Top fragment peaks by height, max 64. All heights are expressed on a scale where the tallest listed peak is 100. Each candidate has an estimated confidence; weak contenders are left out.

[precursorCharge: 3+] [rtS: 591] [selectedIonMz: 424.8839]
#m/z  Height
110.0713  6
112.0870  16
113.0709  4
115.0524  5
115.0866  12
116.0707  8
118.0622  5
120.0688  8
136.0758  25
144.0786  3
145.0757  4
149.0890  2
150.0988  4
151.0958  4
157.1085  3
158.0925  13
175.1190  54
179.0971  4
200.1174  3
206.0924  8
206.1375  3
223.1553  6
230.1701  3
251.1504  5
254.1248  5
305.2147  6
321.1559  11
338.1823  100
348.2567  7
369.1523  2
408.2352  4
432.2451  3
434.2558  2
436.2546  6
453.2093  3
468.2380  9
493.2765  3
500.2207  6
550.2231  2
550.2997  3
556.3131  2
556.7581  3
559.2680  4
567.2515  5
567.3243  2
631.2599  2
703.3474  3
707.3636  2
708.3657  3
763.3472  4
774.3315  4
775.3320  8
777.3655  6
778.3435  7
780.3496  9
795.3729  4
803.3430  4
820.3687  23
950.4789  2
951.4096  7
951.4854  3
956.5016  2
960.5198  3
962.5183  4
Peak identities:
- 338.1823: y2+
- 175.1190: y1+
- 136.0758: Imm-Y
- 820.3687: y7-NH3+
- 112.0870: Imm-R-NH3
- 158.0925: y1-NH3+
- 321.1559: y2-NH3+
- 468.2380: b6++
- 305.2147: cleaved tag
- 436.2546: b1+
- 567.2515: y4+
- 763.3472: y6-NH3+
- 493.2765: b2+
- 453.2093: y3+
- 157.1085: y1-H2O+
- 550.2997: b3+
- 550.2231: y4-NH3+
Hits:
- [TMTpro]-MGGRNDYR | secure
Mods: a TMTpro tag on the N-terminus
Chemical formula: C46[13C]7H86N16[15N]2O16S
Calculated monoisotopic mass: 1271.6365 Da
Intensity explained: 57%
Cleavages seen: 7 of 7
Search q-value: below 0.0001
Organism: Homo sapiens
Neutral mass: 1271.630 Da
Residues the ladder does not order: none

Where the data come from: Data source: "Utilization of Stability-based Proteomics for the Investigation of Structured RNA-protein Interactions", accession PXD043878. The sample analysed here came from Homo sapiens. Recorded for this sample: strain: LNCaP; material: nuclear lysate. Digested with trypsin. Mass spectrometer: Orbitrap Exploris 480. Fragmentation method: HCD.